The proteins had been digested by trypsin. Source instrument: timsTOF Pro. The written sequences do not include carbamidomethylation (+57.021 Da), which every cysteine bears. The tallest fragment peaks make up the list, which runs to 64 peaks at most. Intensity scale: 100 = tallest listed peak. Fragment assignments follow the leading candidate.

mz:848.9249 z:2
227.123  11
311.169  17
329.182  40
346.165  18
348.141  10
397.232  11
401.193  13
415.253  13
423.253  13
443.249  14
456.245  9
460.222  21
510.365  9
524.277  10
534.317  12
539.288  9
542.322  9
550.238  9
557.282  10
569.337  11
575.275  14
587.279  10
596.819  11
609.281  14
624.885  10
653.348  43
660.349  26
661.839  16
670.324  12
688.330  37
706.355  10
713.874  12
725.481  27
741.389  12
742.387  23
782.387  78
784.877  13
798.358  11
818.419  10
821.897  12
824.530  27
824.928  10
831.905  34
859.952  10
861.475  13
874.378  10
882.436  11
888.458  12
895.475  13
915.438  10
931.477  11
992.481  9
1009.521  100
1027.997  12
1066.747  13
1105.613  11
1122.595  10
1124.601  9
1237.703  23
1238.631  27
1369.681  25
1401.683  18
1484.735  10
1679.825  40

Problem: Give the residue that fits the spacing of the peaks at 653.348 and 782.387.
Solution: With a residue mass of 129.043, glutamate (E) matches the gap of 129.039.

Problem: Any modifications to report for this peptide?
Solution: Modifications to report: none.

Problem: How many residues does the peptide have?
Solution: Its length is 14 residues.

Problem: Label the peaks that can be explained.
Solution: {"y3 +YLK": 423.25, "y5 +TE": 653.35, "y6 +E": 782.39, "y7 +I": 895.48, "y8 +N": 1009.52, "y9 +L": 1122.60, "y12²⁺ +LMD": 741.39, "b3 +NTL": 329.18, "b4 +M": 460.22, "b6 +DL": 688.33, "y8-NH3": 992.48, "b3-H2O": 311.17, "b6-H2O": 670.32, "internal-DLNI": 456.25}

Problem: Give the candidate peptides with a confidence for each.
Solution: NTLMDLNIETEYLK (confidence 99%)